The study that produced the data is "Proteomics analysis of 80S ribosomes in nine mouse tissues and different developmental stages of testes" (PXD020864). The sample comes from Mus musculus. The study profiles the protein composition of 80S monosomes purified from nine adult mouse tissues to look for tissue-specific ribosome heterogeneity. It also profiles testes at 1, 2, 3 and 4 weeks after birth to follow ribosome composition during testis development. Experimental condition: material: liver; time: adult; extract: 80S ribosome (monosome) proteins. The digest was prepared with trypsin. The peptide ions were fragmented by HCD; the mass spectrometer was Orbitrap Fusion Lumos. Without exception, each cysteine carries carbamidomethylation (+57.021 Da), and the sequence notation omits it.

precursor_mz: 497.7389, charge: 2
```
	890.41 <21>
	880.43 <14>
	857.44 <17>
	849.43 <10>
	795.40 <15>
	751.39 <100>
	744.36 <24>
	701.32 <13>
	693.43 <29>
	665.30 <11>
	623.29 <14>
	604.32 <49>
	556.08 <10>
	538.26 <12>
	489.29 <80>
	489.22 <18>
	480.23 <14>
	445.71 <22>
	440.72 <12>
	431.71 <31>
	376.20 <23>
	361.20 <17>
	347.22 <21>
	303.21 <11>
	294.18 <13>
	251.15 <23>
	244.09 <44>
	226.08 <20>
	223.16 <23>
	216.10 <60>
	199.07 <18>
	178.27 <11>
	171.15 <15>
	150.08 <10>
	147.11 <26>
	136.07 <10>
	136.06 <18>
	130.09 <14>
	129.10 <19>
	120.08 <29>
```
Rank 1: NEFDWRK (confident)
Theoretical neutral mass: 993.4668 Da | Bonds covered: 6 of 6 | From protein: Epoxide hydrolase 1 (Ephx1, Q9D379) | Organism: Mus musculus | Order not shown by the fragments: none
Peak identities:
```
	890.41 <21> (unassigned)
	880.43 <14> (y6)
	857.44 <17> (unassigned)
	849.43 <10> (unassigned)
	795.40 <15> (unassigned)
	751.39 <100> (y5)
	744.36 <24> (unassigned)
	701.32 <13> (unassigned)
	693.43 <29> (unassigned)
	665.30 <11> (unassigned)
	623.29 <14> (unassigned)
	604.32 <49> (y4)
	556.08 <10> (unassigned)
	538.26 <12> (unassigned)
	489.29 <80> (y3)
	489.22 <18> (parent-17^2+)
	480.23 <14> (unassigned)
	445.71 <22> (unassigned)
	440.72 <12> (y6^2+)
	431.71 <31> (y6-18^2+)
	376.20 <23> (y5^2+)
	361.20 <17> (unassigned)
	347.22 <21> (unassigned)
	303.21 <11> (y2)
	294.18 <13> (unassigned)
	251.15 <23> (unassigned)
	244.09 <44> (b2)
	226.08 <20> (b2-18)
	223.16 <23> (unassigned)
	216.10 <60> (a2)
	199.07 <18> (unassigned)
	178.27 <11> (unassigned)
	171.15 <15> (unassigned)
	150.08 <10> (unassigned)
	147.11 <26> (y1)
	136.07 <10> (unassigned)
	136.06 <18> (unassigned)
	130.09 <14> (y1-17)
	129.10 <19> (y1-18)
	120.08 <29> (F immonium)
```
Likely also present: HLTDAYFK, 2+, precursor 497.75. Ions: 251.15 = b2, 294.18 = y2, 538.26 = b5, 701.32 = b6, 744.36 = y6, 857.44 = y7